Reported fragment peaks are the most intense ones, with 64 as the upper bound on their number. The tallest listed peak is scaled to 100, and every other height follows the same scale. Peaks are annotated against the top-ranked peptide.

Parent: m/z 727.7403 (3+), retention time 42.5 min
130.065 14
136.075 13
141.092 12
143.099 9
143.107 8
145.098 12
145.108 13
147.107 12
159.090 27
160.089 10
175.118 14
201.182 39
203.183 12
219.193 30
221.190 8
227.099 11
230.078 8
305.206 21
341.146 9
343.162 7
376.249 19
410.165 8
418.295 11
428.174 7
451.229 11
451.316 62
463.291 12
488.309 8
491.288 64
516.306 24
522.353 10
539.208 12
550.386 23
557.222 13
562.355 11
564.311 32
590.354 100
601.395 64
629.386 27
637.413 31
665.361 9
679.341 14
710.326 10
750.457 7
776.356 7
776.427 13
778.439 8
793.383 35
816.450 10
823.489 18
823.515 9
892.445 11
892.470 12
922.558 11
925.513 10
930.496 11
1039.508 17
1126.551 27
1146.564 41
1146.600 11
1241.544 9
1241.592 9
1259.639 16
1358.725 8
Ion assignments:
ion	m/z
Imm-W	159.09
int(PEN)	341.15
int(PENS)	428.17
y1	451.32
a1	463.29
b1	491.29
y2	550.39
a2	562.36
y12+++	564.31
b2	590.35
y3	637.41
b4	816.45
y4	823.49
y5	922.56
b5	930.50
b7	1146.56
b8	1259.64
b9	1358.73
Leading candidate: [iTRAQ8plex]-WVPENSEIVWSVK[iTRAQ8plex]
Chance of being right: 99%
Mass error: -4.6 ppm; Explained intensity: 42%; Cleavages seen: 10 of 12; Source protein: AP-1 complex subunit mu-1 (Ap1m1, P35585); Protein positions: 334-346; Taxon: Mus musculus; Precursor neutral mass: 2180.199 Da; Stretches of unproven order: P3-E4, S6-E7

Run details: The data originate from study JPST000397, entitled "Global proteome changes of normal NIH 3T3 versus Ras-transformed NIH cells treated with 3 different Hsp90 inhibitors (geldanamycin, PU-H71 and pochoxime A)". The analysed material came from Mus musculus. Conditions of this sample: material: cultured fibroblast cells; time: 24 h treatment; medium: DMEM with 10% fetal bovine serum; mixed in run: normal NIH-3T3 and Ras-transformed NIH-3T3 cells treated with vehicle (DMSO), geldanamycin, PU-H71 or pochoxime A. Digestion of the proteins employed trypsin. The instrument used was TripleTOF 5600.